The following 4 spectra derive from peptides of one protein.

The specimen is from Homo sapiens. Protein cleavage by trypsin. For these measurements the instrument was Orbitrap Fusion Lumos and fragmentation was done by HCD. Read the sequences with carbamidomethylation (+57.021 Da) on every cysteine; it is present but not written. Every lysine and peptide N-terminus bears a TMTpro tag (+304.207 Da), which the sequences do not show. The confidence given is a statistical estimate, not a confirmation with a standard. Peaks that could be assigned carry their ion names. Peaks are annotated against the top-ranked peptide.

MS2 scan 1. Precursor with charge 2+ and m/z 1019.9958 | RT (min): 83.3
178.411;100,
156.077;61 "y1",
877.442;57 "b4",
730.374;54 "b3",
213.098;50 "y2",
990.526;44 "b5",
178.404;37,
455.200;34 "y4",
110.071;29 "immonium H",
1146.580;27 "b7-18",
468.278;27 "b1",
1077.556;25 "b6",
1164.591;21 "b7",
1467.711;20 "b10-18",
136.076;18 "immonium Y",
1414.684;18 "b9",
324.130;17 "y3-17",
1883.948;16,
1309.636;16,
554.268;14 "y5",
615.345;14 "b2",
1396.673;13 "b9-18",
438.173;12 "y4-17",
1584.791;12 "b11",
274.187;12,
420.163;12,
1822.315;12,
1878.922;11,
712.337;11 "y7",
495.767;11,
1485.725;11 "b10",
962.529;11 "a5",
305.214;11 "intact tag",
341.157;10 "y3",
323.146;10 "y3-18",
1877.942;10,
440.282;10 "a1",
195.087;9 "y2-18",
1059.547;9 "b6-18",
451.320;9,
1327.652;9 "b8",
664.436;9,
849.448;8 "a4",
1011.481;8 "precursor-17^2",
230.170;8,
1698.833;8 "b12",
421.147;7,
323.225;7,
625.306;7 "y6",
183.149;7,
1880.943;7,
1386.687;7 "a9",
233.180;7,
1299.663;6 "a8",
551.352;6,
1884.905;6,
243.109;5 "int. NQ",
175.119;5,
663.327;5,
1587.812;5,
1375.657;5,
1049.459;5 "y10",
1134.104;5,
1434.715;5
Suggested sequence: YFDFLSSYSAVNQGH (99%)

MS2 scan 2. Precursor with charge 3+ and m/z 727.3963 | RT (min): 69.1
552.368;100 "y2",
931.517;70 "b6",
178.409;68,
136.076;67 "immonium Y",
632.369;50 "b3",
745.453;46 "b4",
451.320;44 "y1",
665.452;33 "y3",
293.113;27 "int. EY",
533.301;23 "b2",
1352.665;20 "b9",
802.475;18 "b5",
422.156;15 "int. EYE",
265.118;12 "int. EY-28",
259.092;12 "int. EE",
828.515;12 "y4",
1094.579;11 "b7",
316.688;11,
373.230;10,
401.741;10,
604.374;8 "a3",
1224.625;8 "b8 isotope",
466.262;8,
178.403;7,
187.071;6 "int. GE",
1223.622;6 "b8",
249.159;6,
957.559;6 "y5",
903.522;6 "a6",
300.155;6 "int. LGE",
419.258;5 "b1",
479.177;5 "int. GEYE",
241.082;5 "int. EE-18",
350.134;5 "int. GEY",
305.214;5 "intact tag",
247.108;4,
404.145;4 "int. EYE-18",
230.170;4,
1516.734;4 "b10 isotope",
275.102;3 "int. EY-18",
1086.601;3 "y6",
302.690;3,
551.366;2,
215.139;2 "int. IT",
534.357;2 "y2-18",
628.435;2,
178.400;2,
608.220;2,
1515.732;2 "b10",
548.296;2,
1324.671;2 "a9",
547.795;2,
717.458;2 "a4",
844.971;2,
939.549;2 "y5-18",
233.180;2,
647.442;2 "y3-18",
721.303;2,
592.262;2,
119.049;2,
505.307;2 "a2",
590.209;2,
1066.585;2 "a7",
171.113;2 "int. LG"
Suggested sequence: NNVLGEYEEYITK (99%)

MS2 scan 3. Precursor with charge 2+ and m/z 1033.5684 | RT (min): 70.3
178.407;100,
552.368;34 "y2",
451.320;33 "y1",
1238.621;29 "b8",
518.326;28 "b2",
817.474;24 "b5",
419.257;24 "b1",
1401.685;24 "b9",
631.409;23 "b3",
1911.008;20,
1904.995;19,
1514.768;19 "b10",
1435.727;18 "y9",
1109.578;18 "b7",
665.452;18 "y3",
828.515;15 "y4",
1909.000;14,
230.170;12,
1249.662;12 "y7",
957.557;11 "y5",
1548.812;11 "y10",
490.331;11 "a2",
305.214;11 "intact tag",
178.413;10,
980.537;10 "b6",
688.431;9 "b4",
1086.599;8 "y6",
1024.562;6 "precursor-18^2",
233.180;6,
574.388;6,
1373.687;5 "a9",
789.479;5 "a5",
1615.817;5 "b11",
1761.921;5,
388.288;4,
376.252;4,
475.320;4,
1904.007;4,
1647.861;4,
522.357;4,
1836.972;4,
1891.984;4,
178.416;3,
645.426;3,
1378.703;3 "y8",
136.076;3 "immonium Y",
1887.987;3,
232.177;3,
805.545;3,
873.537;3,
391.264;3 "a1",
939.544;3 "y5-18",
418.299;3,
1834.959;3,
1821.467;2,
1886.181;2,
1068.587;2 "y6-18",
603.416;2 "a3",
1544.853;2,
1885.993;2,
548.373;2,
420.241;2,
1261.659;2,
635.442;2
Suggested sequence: NVLGEYEEYITK (99%)

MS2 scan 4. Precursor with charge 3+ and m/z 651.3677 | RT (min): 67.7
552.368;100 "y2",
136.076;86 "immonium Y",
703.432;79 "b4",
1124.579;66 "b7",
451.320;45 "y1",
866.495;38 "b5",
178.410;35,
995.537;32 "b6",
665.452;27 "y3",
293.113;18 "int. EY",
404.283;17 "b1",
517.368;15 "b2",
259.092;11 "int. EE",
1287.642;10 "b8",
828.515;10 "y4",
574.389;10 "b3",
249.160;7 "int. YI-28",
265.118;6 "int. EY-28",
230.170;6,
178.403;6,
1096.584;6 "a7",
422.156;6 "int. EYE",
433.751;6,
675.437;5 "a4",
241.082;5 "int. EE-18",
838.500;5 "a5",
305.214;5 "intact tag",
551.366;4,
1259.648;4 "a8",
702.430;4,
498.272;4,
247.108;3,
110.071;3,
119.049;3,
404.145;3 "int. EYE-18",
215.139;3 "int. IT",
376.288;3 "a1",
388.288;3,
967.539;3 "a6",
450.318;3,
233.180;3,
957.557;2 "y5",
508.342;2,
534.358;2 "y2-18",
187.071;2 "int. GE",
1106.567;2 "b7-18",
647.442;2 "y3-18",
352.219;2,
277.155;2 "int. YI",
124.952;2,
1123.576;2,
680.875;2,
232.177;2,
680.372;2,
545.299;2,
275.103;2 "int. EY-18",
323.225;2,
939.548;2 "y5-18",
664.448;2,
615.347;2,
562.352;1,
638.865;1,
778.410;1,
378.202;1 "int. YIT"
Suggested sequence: VLGEYEEYITK (99%)

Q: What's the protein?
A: Ornithine aminotransferase, mitochondrial (OAT, P04181).

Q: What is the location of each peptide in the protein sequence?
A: YFDFLSSYSAVNQGH (78-92), NNVLGEYEEYITK (117-129), NVLGEYEEYITK (118-129), VLGEYEEYITK (119-129).

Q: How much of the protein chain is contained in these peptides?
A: covered=28; length=439 residues; coverage=6%